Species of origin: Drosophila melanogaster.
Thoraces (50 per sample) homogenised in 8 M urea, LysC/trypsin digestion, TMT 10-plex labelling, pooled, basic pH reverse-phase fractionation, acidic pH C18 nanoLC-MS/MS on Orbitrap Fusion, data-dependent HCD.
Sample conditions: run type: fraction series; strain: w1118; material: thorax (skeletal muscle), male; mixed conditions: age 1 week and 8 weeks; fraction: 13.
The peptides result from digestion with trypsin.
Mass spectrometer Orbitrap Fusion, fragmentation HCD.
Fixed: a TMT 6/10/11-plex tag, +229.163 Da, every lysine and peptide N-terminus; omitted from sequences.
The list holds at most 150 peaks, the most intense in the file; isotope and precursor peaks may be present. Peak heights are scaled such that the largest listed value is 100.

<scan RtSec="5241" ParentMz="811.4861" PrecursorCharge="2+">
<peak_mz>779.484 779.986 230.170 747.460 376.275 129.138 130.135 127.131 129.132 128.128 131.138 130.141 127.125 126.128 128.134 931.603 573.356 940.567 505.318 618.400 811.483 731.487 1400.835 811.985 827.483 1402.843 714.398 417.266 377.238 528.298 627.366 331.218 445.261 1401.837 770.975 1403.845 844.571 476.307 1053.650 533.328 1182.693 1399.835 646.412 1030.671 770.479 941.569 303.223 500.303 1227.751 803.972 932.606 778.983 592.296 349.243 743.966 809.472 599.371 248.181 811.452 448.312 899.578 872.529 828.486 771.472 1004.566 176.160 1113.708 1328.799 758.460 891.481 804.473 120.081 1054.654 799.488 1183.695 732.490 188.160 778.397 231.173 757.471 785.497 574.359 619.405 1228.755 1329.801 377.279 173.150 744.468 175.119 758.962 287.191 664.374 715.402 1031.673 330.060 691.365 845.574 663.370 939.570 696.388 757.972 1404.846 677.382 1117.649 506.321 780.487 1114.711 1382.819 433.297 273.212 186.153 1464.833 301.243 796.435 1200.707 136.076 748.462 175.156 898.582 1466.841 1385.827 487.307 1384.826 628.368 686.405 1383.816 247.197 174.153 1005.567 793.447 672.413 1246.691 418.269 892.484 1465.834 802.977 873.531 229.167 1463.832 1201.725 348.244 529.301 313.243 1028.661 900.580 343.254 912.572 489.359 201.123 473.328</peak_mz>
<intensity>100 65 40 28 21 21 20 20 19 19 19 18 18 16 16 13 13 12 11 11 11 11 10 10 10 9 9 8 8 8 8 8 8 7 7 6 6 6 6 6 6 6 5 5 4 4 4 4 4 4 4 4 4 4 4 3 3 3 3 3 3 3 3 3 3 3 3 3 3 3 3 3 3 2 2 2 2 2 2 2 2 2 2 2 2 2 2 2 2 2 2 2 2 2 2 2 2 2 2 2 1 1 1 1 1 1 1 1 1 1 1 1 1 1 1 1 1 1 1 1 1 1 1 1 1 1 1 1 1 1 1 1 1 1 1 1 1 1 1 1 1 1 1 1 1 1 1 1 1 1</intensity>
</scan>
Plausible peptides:
1. TNM[Oxidation]VSLLLEK [almost certain, 99%]
Modifications: oxidation on M3
Chemical formula: C66[13C]8H130N14[15N]2O21S
Theoretical neutral mass: 1620.9526 Da
Observed mass: 1620.958 Da
Residues whose order the peaks leave open: none
Assigned peaks:
- 126.128: reporter
- 127.125: reporter
- 127.131: reporter
- 128.128: reporter
- 128.134: reporter
- 129.132: reporter
- 129.138: reporter
- 130.135: reporter
- 130.141: reporter
- 131.138: reporter
- 230.170: cleaved tag
- 231.173: cleaved tag 13C
- 303.223: a1
- 331.218: b1
- 376.275: y1
- 377.279: y1 13C
- 417.266: a2
- 418.269: a2 13C
- 445.261: b2
- 487.307: y2-H2O
- 505.318: y2
- 506.321: y2 13C
- 528.298: b3-CH4SO
- 529.301: b3-CH4SO 13C
- 592.296: b3
- 618.400: y3
- 619.405: y3 13C
- 627.366: b4-CH4SO
- 628.368: b4-CH4SO 13C
- 663.370: a4
- 691.365: b4
- 714.398: b5-CH4SO
- 715.402: b5-CH4SO 13C
- 731.487: y4
- 732.490: y4 13C
- 778.397: b5
- 779.484: parent-CH4SO++
- 779.986: parent-CH4SO++ 13C
- 780.487: parent-CH4SO++ 13C2
- 802.977: parent-NH3++
- 811.483: parent++
- 811.985: parent++ 13C
- 827.483: b6-CH4SO
- 828.486: b6-CH4SO 13C
- 844.571: y5
- 845.574: y5 13C
- 891.481: b6
- 892.484: b6 13C
- 931.603: y6
- 932.606: y6 13C
- 940.567: b7-CH4SO
- 941.569: b7-CH4SO 13C
- 1004.566: b7
- 1005.567: b7 13C
- 1030.671: y7
- 1031.673: y7 13C
- 1053.650: b8-CH4SO
- 1054.654: b8-CH4SO 13C
- 1113.708: y8-CH4SO
- 1114.711: y8-CH4SO 13C
- 1117.649: b8
- 1182.693: b9-CH4SO
- 1183.695: b9-CH4SO 13C
- 1227.751: y9-CH4SO
- 1228.755: y9-CH4SO 13C
- 1246.691: b9